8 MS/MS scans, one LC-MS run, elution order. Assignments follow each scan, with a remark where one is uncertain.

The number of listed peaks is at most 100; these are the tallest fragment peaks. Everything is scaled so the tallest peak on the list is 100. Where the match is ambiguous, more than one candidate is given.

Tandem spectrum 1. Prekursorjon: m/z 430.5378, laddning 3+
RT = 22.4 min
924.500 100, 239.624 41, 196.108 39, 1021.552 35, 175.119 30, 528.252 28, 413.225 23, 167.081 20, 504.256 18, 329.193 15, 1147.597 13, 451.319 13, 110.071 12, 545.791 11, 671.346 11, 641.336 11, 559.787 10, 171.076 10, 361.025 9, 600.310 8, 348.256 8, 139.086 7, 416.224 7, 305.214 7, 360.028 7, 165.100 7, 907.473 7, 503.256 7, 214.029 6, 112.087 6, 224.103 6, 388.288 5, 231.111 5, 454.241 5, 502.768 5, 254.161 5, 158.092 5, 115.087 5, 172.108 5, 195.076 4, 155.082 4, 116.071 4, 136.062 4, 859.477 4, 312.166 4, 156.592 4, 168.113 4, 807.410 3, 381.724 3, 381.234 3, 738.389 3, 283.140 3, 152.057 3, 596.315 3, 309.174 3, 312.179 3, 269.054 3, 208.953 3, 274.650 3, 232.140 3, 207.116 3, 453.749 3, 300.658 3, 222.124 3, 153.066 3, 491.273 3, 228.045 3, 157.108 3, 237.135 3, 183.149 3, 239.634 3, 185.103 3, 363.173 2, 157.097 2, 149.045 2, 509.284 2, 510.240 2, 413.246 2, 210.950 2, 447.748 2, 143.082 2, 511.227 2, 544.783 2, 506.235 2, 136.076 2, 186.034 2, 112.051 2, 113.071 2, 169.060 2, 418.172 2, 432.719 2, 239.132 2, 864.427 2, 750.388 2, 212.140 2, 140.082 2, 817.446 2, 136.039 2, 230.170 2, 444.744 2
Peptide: (+304.21)-EGS(+79.97)AGSSPGR as its M+1 isotope
P(correct): 0.35
Also possible: (+304.21)-EGSAGS(+79.97)SPGR as its M+1 isotope - 0.05; another sequence or form - 0.60
What each peak is (first sequence): {"175.119": "y1 +R", "232.140": "y2 +G", "329.193": "y3 +P", "165.100": "y3^2+", "416.224": "y4 +S", "503.256": "y5 +S", "491.273": "b2 +(+304.21)-EG", "157.108": "y1-H2O", "158.092": "y1-NH3", "312.166": "y3-NH3", "112.087": "immonium R-NH3", "305.214": "tag ion", "504.256": "y5 13C"}

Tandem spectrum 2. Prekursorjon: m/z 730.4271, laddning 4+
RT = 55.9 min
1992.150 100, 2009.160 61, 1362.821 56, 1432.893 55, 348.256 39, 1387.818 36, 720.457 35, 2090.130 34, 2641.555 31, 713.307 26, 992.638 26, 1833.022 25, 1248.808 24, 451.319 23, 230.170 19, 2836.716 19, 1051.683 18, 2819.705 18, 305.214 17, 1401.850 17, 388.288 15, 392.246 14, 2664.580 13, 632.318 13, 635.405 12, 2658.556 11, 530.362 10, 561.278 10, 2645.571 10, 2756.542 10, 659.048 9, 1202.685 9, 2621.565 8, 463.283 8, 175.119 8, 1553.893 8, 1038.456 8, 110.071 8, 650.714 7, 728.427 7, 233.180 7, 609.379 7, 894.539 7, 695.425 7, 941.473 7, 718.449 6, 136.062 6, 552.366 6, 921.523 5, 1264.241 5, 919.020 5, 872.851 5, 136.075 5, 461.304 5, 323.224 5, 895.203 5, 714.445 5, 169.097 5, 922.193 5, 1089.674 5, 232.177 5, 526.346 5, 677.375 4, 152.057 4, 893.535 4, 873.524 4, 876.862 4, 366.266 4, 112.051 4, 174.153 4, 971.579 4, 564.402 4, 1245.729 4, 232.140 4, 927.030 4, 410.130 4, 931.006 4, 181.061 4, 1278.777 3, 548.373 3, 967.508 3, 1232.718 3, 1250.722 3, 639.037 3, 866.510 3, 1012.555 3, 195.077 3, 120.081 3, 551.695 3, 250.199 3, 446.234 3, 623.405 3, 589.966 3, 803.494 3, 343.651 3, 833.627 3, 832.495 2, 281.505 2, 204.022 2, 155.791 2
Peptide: (+304.21)-SAPK(+304.21)PQTS(+79.97)PSPK(+304.21)PATK(+304.21)
P(correct): 0.60
Also possible: (+304.21)-SAPK(+304.21)PQTSPS(+79.97)PK(+304.21)PATK(+304.21) - 0.20; (+304.21)-SAPK(+304.21)PQT(+79.97)SPSPK(+304.21)PATK(+304.21) - 0.15
What each peak is (first sequence): {"451.319": "y1 +K(+304.21)", "552.366": "y2 +T", "623.405": "y3 +A", "720.457": "y4 +P", "392.246": "b1 +(+304.21)-S", "463.283": "b2 +A", "992.638": "b4 +PK(+304.21)", "609.379": "b6^2+ +PQ", "866.510": "y11-H3PO4^2+", "1387.818": "b8-H3PO4", "305.214": "tag ion"}

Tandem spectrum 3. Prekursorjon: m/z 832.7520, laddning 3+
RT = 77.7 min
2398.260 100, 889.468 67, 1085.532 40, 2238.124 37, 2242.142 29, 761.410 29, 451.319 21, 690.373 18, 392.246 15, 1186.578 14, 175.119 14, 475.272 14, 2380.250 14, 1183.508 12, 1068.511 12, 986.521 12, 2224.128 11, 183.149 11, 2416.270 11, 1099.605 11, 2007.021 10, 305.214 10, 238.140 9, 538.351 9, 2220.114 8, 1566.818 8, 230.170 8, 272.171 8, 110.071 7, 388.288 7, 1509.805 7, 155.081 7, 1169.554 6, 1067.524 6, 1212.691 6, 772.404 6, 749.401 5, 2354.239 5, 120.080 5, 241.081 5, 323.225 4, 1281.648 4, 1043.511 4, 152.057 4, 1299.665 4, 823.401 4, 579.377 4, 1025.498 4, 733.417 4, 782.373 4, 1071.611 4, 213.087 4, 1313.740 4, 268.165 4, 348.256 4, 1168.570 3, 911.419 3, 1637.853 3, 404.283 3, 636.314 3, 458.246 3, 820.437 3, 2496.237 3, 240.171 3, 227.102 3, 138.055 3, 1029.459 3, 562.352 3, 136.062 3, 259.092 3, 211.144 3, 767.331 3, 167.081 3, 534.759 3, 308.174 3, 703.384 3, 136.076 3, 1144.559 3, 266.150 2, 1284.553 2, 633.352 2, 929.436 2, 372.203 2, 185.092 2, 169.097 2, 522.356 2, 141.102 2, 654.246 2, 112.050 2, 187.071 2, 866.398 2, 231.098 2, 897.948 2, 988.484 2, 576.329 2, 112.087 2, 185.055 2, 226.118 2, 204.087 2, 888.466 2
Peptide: (+304.21)-SPSGGAAGPLLTPSQ(+0.98)S(+79.97)LDGSRR
P(correct): 0.90
Also possible: n/a
Error: -0.0 ppm | Matched intensity: 46%
What each peak is: {"175.119": "y1 +R", "475.272": "y4 +GSR", "238.140": "y4^2+", "703.384": "y6 +LD", "1183.508": "y10", "1284.553": "y11 +T", "392.246": "b1 +(+304.21)-S", "576.329": "b3 +PS", "633.352": "b4 +G", "690.373": "b5 +G", "761.410": "b6 +A", "889.468": "b8 +AG", "986.521": "b9 +P", "1099.605": "b10 +L", "1212.691": "b11 +L", "1313.740": "b12 +T", "458.246": "y4-NH3", "772.404": "y7-H3PO4", "988.484": "y9-H3PO4", "1085.532": "y10-H3PO4", "1186.578": "y11-H3PO4", "1299.665": "y12-H3PO4", "1509.805": "y14-H3PO4", "1566.818": "y15-H3PO4", "1637.853": "y16-H3PO4", "2007.021": "y21-H3PO4", "733.417": "a6", "1071.611": "a10", "2496.237": "p", "155.081": "internal GP", "167.081": "internal PS-H2O", "183.149": "internal PL-CO", "185.092": "internal PS", "211.144": "internal PL", "226.118": "internal AGP", "268.165": "internal GPL", "112.087": "immonium R-NH3", "305.214": "tag ion"}

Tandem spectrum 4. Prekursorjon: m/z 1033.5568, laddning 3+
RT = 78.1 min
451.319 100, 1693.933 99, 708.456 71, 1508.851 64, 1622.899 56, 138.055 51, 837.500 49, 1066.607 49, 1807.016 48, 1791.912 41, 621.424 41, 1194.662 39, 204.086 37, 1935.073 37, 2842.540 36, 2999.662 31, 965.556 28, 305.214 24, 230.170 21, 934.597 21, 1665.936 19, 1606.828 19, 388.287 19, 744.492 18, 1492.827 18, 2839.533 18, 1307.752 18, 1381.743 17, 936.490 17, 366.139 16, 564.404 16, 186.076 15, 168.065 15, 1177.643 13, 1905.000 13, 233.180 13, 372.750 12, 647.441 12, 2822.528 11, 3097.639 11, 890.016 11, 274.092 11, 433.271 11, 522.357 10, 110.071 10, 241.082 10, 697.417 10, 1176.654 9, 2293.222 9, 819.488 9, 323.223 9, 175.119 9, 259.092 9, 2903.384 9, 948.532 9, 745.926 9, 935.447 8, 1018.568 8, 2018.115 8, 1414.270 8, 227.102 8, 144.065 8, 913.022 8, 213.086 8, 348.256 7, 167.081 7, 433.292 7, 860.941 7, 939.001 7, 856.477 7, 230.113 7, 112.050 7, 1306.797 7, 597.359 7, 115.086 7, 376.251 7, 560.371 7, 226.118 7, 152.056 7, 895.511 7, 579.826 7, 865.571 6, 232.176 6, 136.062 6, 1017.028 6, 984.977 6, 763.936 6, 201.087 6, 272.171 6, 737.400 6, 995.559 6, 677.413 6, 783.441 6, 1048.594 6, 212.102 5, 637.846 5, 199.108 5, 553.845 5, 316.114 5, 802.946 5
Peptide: (+304.21)-QK(+304.21)SAT(+79.97)SLSN(+0.98)GGAIQTQESGIK(+304.21)
P(correct): 0.90
Also possible: n/a
Error: +0.2 ppm | Matched intensity: 59%
What each peak is: {"451.319": "y1 +K(+304.21)", "564.404": "y2 +I", "621.424": "y3 +G", "708.456": "y4 +S", "837.500": "y5 +E", "965.556": "y6 +Q", "1066.607": "y7 +T", "1194.662": "y8 +Q", "1307.752": "y9 +I", "1492.827": "y12 +GGA", "433.271": "b1 +(+304.21)-Q", "865.571": "b2 +K(+304.21)", "433.292": "b2^2+", "1606.828": "b9", "860.941": "b11^2+ +GG", "1791.912": "b12 +A", "1905.000": "b13 +I", "1017.028": "b14^2+ +Q", "819.488": "y5-H2O", "948.532": "y6-NH3", "1048.594": "y7-H2O", "1176.654": "y8-H2O", "1177.643": "y8-NH3", "939.001": "y16-H2O^2+", "934.597": "b3-H2O", "553.845": "b5-H3PO4^2+", "597.359": "b6-H3PO4^2+", "1306.797": "b7-H3PO4", "697.417": "b8-H3PO4^2+", "737.400": "b8-H2O^2+", "1508.851": "b9-H3PO4", "783.441": "b10-H3PO4^2+", "1622.899": "b11-H3PO4", "1693.933": "b12-H3PO4", "1807.016": "b13-H3PO4", "1935.073": "b14-H3PO4", "1018.568": "b15-H3PO4^2+", "2293.222": "b17-H3PO4", "212.102": "internal QT-H2O", "230.113": "internal QT", "305.214": "tag ion"}

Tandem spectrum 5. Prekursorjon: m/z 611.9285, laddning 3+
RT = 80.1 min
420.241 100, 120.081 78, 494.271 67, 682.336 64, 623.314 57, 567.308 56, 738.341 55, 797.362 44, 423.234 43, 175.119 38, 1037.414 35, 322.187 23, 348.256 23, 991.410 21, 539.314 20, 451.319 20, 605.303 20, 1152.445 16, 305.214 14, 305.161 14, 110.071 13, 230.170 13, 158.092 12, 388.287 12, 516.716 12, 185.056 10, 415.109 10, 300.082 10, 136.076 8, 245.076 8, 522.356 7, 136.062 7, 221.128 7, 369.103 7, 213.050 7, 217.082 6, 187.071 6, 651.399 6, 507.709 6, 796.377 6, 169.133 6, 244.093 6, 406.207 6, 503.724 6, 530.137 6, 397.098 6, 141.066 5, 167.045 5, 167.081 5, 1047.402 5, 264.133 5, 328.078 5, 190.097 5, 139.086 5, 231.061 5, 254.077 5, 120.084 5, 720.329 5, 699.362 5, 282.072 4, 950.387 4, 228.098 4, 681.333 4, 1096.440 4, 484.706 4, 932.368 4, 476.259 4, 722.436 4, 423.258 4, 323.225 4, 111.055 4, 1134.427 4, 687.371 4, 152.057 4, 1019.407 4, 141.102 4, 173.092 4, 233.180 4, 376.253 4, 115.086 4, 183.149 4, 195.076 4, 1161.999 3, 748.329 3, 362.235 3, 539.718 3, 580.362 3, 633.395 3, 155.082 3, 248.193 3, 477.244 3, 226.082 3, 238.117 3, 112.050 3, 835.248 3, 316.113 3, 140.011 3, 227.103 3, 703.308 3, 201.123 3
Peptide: (+304.21)-DFDDDS(-18.01)DDEATFR
P(correct): 0.75
Also possible: (+304.21)-DFDDDSD(-18.01)DEATFR - 0.10; (+304.21)-DFDDD(-18.01)SDDEATFR - 0.05
What each peak is (first sequence): {"175.119": "y1 +R", "322.187": "y2 +F", "423.234": "y3 +T", "494.271": "y4 +A", "623.314": "y5 +E", "738.341": "y6 +D", "1037.414": "y9 +DS(-18.01)D", "1152.445": "y10 +D", "420.241": "b1 +(+304.21)-D", "567.308": "b2 +F", "682.336": "b3 +D", "797.362": "b4 +D", "1096.440": "b7 +DS(-18.01)D", "158.092": "y1-NH3", "305.161": "y2-NH3", "406.207": "y3-NH3", "476.259": "y4-H2O", "477.244": "y4-NH3", "605.303": "y5-H2O", "720.329": "y6-H2O", "1019.407": "y9-H2O", "1134.427": "y10-H2O", "539.314": "a2", "155.082": "internal AT-H2O", "167.045": "internal DS(-18.01)-H2O", "173.092": "internal AT", "185.056": "internal DS(-18.01)", "217.082": "internal DE-CO", "231.061": "internal DD", "245.076": "internal DE", "282.072": "internal DDS(-18.01)-H2O", "300.082": "internal DDS(-18.01)", "316.113": "internal DEA", "415.109": "internal DDDS(-18.01)", "120.081": "immonium F", "305.214": "tag ion"}

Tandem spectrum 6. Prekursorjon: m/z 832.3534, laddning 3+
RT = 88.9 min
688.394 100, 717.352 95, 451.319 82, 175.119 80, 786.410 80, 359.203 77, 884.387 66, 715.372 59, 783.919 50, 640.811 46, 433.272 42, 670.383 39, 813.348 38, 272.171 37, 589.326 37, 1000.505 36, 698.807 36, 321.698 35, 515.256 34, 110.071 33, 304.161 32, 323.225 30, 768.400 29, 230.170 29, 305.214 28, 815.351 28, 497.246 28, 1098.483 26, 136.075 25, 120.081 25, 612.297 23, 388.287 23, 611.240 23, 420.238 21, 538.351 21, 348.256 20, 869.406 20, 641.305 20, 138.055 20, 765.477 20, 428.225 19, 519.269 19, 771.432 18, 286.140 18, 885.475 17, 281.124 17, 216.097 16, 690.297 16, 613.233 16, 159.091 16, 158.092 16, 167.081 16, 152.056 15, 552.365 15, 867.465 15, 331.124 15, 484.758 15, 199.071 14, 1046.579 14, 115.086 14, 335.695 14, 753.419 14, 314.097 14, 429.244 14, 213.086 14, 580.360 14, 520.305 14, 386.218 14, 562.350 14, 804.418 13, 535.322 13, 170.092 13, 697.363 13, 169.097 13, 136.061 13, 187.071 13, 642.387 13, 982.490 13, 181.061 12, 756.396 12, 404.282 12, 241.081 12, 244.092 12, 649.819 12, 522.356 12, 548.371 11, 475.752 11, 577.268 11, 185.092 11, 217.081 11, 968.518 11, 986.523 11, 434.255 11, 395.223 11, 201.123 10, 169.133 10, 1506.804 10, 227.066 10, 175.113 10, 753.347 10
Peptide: (+304.21)-QSS(+79.97)VTS(+79.97)QSQDVASLSS(+79.97)PSR
P(correct): 0.45
Also possible: (+304.21)-QSS(+79.97)VTSQS(+79.97)QDVASLSS(+79.97)PSR - 0.35; (+304.21)-QSS(+79.97)VT(+79.97)SQSQDVASLSS(+79.97)PSR - 0.10
What each peak is (first sequence): {"175.119": "y1 +R", "359.203": "y3 +PS", "613.233": "y5 +SS(+79.97)", "813.348": "y7 +SL", "884.387": "y8 +A", "1098.483": "y10 +DV", "433.272": "b1 +(+304.21)-Q", "520.305": "b2 +S", "158.092": "y1-NH3", "428.225": "y4-H3PO4", "515.256": "y5-H3PO4", "715.372": "y7-H3PO4", "786.410": "y8-H3PO4", "885.475": "y9-H3PO4", "1000.505": "y10-H3PO4", "589.326": "b3-H3PO4", "688.394": "b4-H3PO4", "869.406": "b5-H2O", "286.140": "internal DVA", "331.124": "internal SQD", "305.214": "tag ion"}

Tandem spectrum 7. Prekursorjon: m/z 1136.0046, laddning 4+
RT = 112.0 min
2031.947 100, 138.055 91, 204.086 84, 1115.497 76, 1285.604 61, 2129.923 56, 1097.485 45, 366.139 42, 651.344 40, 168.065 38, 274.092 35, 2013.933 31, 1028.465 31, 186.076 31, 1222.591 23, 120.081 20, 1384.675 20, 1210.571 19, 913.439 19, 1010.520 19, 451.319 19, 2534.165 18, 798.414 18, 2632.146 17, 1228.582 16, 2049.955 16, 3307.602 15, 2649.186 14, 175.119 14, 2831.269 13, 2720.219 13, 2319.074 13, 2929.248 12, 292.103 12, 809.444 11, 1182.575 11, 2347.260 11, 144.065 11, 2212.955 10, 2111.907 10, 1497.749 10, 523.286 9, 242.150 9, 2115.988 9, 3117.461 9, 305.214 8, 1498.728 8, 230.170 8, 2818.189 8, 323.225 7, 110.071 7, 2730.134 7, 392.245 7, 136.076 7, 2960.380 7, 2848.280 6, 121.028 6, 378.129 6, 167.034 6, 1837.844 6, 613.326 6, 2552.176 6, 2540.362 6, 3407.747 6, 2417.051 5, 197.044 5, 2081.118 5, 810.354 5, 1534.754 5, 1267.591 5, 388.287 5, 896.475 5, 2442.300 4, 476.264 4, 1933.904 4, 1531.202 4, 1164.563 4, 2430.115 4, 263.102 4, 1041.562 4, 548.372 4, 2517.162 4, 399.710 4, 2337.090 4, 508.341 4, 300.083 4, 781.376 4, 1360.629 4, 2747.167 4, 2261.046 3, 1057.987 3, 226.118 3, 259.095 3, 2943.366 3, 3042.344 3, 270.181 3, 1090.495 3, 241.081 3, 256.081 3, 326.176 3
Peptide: (+304.21)-SMQFDDSIGVLQANSQGFT(+79.97)PPGMDRSS(+79.97)PDNSPVHGMLR as its M+1 isotope
P(correct): 0.45
Also possible: (+304.21)-SMQFDDSIGVLQAN(+0.98)S(+79.97)QGFTPPGMDRS(+79.97)SPDNSPVHGMLR - 0.25; (+304.21)-SMQFDDSIGVLQANSQGFT(+79.97)PPGMDRS(+79.97)SPDNSPVHGMLR as its M+1 isotope - 0.15; (+304.21)-SMQFDDSIGVLQANS(+79.97)QGFTPPGMDRSS(+79.97)PDNSPVHGMLR as its M+1 isotope - 0.05
What each peak is (first sequence): {"175.119": "y1 +R", "476.264": "y4 +GML", "613.326": "y5 +H", "809.444": "y7 +PV", "896.475": "y8 +S", "1010.520": "y9 +N", "1222.591": "y11 +PD", "2129.923": "y19", "2730.134": "y24", "392.245": "b1 +(+304.21)-S", "523.286": "b2 +M", "651.344": "b3 +Q", "798.414": "b4 +F", "913.439": "b5 +D", "1028.465": "b6 +D", "1115.497": "b7 +S", "1228.582": "b8 +I", "1285.604": "b9 +G", "1384.675": "b10 +V", "1497.749": "b11 +L", "1534.754": "y14-H3PO4", "1837.844": "y17-H3PO4", "2031.947": "y19-H3PO4", "2111.907": "y19-H2O", "2212.955": "y20-H3PO4", "2417.051": "y22-H3PO4", "2632.146": "y24-H3PO4", "1097.485": "b7-H2O", "1210.571": "b8-H2O", "1267.591": "b9-H2O", "242.150": "internal LQ", "263.102": "internal FD", "270.181": "internal IGV", "378.129": "internal FDD", "110.071": "immonium H", "120.081": "immonium F", "305.214": "tag ion"}

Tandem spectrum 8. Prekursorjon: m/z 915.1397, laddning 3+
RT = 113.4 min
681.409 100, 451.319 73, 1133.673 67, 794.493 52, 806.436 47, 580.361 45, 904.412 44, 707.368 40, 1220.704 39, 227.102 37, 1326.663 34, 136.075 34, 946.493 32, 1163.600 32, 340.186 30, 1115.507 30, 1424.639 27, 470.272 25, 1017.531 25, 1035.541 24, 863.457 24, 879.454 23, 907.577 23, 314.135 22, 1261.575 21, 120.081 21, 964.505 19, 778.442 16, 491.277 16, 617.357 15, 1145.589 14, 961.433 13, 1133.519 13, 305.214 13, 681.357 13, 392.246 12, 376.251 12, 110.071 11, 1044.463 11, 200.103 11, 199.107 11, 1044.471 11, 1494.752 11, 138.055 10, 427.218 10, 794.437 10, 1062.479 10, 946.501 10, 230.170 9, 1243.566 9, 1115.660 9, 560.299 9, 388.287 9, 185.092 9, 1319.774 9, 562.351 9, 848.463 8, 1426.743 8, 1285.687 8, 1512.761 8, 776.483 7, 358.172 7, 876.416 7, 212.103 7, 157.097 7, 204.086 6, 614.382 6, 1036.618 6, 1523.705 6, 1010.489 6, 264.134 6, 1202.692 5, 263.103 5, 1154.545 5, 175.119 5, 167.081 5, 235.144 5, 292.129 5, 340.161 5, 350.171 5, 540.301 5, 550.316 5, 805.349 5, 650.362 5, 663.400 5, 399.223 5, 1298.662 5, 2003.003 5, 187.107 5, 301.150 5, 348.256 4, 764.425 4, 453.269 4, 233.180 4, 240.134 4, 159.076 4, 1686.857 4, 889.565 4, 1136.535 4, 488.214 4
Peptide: (+304.21)-AN(+0.98)SFVGTAQY(+79.97)VSPELLTEK(+304.21)
P(correct): 0.90
Also possible: n/a
Error: -1.5 ppm | Matched intensity: 61%
What each peak is: {"451.319": "y1 +K(+304.21)", "580.361": "y2 +E", "681.409": "y3 +T", "794.493": "y4 +L", "907.577": "y5 +L", "1036.618": "y6 +E", "1133.673": "y7 +P", "1220.704": "y8 +S", "1319.774": "y9 +V", "376.251": "b1 +(+304.21)-A", "491.277": "b2 +N(+0.98)", "1424.639": "b10", "1523.705": "b11 +V", "562.351": "y2-H2O", "663.400": "y3-H2O", "776.483": "y4-H2O", "889.565": "y5-H2O", "1115.660": "y7-H2O", "1202.692": "y8-H2O", "560.299": "b3-H2O", "707.368": "b4-H2O", "806.436": "b5-H2O", "863.457": "b6-H2O", "964.505": "b7-H2O", "1035.541": "b8-H2O", "1163.600": "b9-H2O", "348.256": "a1", "550.316": "a3", "157.097": "internal VG", "159.076": "internal GT", "167.081": "internal SP-H2O", "185.092": "internal SP", "187.107": "internal VS", "199.107": "internal PE-CO", "200.103": "internal AQ", "227.102": "internal PE", "301.150": "internal TAQ", "314.135": "internal SPE", "340.186": "internal PEL", "358.172": "internal GTAQ", "427.218": "internal SPEL", "453.269": "internal PELL", "120.081": "immonium F", "136.075": "immonium Y", "305.214": "tag ion"}

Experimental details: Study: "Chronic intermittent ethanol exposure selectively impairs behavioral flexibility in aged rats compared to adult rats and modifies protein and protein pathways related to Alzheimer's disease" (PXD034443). Organism: Rattus norvegicus. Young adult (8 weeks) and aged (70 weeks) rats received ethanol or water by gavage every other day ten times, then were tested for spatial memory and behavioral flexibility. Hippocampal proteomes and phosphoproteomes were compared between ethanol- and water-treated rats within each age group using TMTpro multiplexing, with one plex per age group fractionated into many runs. Experimental condition: material: hippocampus; time: aged (70 weeks old at start); extract: phosphopeptide enrichment; tmt mix: ethanol gavage and water gavage rats; fraction: 11. The proteins underwent trypsin digestion. Instrument = Q Exactive HF.